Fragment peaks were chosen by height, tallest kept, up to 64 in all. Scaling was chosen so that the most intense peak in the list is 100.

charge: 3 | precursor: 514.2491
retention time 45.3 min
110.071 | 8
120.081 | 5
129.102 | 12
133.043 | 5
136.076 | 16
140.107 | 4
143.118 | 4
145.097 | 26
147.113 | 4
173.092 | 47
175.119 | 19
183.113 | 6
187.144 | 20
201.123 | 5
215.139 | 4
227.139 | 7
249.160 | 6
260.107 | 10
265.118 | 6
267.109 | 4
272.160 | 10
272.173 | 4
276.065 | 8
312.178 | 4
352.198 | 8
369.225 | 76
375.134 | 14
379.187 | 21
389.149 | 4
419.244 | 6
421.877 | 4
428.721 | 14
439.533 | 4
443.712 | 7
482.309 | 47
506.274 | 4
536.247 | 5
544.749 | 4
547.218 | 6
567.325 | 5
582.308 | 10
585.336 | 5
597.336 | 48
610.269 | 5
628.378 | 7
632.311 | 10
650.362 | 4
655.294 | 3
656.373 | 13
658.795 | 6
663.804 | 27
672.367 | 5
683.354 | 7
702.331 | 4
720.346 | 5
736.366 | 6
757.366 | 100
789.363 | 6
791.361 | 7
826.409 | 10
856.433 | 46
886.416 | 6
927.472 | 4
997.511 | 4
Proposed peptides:
1. TLTYRN[Deamidated]SMFHNR | 30%
Peaks accounted for:
* 110.071 = H immonium
* 120.081 = F immonium
* 136.076 = Y immonium
* 175.119 = y1
* 187.144 = a2
* 215.139 = b2
* 655.294 = y10-NH3(2+)
* 663.804 = y10(2+)
* 720.346 = y11(2+)
* 791.361 = y6

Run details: The study covers Escherichia coli and Homo sapiens. The sample: strain: A549; material: cells; treatment: no fixation; dose: 1 mM labeling reagent; time: 30 min labeling; medium: Ham's F-12K with 10% FBS. The sample was digested using trypsin. MS/MS on Orbitrap Eclipse, fragmentation by HCD.